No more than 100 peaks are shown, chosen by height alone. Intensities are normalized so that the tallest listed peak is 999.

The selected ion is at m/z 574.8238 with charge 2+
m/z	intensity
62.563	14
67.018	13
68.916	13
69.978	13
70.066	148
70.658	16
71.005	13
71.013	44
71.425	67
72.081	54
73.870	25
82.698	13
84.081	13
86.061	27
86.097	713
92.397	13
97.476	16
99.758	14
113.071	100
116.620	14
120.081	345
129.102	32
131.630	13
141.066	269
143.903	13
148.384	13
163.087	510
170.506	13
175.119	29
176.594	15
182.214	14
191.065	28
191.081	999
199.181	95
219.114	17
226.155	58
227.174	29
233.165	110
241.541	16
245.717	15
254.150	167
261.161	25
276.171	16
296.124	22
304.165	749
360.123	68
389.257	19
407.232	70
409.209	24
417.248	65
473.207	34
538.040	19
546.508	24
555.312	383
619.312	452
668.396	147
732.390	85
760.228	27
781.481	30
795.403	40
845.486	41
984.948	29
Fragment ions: b1 at 191.081, b2 at 304.165, imm(L/I) at 86.097, a1 at 163.087, y5 at 619.312, y5-CH4SO at 555.312, imm(F) at 120.081, imm(P) at 70.066, y6-CH4SO at 668.396, internal LI-CO at 199.181, y6 at 732.390, y3 at 407.232, internal PDM(ox) at 360.123, b3 at 417.248, y7 at 845.486, internal LPDM(ox) at 473.207, y1-H2O at 129.102, y7-CH4SO at 781.481, internal LI at 227.174, a3 at 389.257, a2 at 276.171, imm(K-NH3) at 84.081
Peptide: (carb)-FLILPDM(ox)LK
How sure: 90%
Chemical formula: C54H89N11O14S
Mass error: +1.7 ppm
Matched intensity: 77%
Cleavages seen: 5 of 8
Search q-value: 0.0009
Residues the ladder does not order: P5-D6, M7-K9

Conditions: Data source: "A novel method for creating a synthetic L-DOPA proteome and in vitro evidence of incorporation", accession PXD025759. Source species: Homo sapiens. Peptides were produced with trypsin as the protease. Instrument: Q Exactive.